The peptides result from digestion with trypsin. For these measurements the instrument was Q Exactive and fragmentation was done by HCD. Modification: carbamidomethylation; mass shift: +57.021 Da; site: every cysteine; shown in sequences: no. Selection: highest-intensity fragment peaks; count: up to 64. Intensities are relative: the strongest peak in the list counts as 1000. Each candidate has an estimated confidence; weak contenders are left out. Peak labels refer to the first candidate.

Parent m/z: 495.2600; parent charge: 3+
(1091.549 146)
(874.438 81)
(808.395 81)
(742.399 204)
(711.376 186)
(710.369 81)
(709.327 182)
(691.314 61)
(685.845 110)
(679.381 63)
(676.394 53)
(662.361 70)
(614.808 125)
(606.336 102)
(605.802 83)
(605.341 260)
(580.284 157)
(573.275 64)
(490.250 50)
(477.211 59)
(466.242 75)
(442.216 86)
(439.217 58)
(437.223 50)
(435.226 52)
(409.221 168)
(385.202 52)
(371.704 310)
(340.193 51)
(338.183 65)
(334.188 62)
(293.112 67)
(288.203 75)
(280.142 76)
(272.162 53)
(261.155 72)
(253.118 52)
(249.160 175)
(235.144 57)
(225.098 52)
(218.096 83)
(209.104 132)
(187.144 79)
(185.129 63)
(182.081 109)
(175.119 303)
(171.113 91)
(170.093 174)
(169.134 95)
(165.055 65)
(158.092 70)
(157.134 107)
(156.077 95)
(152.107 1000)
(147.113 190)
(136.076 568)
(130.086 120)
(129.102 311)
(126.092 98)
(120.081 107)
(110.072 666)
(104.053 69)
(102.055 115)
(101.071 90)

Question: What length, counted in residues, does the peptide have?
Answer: 12 amino acid residues.

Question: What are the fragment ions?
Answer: 175.119 [y1]; 338.183 [y2]; 466.242 [y3]; 580.284 [y4]; 709.327 [y5]; 808.395 [y6]; 1091.549 [y8]; 614.808 [y9^2+]; 685.845 [y11^2+]; 185.129 [b2]; 158.092 [y1-NH3]; 691.314 [y5-H2O]; 605.802 [y9-H2O^2+]; 157.134 [a2]; 280.142 [int. AAH]; 101.071 [Q immonium]; 102.055 [E immonium]; 110.072 [H immonium]; 136.076 [Y immonium]

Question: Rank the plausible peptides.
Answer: IAAHSK[Crotonyl]VENQYR (99%)